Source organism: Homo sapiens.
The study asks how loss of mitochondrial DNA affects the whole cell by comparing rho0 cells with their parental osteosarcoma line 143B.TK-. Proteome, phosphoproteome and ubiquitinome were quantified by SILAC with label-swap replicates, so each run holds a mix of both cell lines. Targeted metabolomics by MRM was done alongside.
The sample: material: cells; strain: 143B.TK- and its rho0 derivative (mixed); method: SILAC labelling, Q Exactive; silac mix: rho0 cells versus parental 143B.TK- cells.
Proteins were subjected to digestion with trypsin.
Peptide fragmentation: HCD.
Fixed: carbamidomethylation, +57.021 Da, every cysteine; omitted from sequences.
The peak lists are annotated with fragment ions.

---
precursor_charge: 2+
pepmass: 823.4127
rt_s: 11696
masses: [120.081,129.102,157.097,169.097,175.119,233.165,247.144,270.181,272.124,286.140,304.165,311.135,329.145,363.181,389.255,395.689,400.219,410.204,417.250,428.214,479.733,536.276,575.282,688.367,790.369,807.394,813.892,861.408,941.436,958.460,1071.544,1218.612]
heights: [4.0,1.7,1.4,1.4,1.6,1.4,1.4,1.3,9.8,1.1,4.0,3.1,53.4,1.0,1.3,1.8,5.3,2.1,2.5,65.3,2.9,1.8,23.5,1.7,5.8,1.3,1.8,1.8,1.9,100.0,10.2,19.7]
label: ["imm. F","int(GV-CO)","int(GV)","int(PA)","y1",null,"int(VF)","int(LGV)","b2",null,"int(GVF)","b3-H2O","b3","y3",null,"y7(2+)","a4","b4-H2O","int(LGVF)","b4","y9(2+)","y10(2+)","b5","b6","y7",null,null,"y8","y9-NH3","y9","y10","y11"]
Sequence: [Carbamyl]-DLGVFIPAPMAQGMR [confident]
Modifications: carbamylation on the N-terminus; Molecular formula: C72H116N20O20S2; Intensity explained: 98%; Backbone bonds with an ion: 9 of 14; Protein: Eukaryotic translation initiation factor 4 gamma 2 (EIF4G2, P78344); Residues: 333-347; Measured neutral mass: 1644.811 Da